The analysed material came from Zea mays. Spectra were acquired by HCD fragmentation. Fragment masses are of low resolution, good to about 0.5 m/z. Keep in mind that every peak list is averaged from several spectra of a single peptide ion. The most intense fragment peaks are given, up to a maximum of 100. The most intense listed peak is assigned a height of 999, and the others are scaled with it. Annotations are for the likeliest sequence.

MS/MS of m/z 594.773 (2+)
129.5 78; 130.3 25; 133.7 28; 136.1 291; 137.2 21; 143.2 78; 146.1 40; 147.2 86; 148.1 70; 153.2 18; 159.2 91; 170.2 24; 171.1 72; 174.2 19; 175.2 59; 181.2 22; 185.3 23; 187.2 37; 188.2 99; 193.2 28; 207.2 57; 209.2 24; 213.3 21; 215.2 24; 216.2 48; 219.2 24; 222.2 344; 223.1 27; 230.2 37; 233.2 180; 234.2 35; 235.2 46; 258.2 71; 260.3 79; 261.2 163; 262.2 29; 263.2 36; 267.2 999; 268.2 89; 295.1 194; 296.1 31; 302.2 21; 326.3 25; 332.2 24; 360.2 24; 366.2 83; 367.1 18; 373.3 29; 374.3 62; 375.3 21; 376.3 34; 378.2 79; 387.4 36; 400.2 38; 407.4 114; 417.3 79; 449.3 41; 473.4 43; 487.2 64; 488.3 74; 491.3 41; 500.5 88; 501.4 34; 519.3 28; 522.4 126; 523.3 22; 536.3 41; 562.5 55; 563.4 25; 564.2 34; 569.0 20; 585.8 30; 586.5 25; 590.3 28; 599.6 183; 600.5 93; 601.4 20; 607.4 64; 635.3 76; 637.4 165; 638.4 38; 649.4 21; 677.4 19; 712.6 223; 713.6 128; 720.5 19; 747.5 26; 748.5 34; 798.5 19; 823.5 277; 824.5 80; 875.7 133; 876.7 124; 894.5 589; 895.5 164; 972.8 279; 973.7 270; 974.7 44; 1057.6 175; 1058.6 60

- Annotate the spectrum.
  147.2 = y1 +K, 260.3 = y2 +L, 407.4 = y3 +F, 522.4 = y4 +D, 637.4 = y5 +D, 823.5 = y6 +W, 894.5 = y7 +A, 1057.6 = y8 +Y, 295.1 = b2 +MY, 366.2 = b3 +A, 267.2 = a2, 136.1 = imm(Y), 159.2 = imm(W), 367.1 = b3 isotope, 523.3 = y4 isotope, 638.4 = y5 isotope, 824.5 = y6 isotope, 895.5 = y7 isotope, 1058.6 = y8 isotope

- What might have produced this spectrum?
  MYAWDDFLK
Conf.: almost certain
Next best: none

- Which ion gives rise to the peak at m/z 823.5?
  What appears at m/z 823.5 is y6, namely the last 6 residues (WDDFLK), charge 1+.

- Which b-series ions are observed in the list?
  b2 and b3.

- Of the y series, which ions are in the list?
  y1, y2, y3, y4, y5, y6, y7 and y8.

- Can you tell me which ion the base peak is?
  m/z 267.2, ion a2, the first 2 residues (MY), charge 1+, minus CO.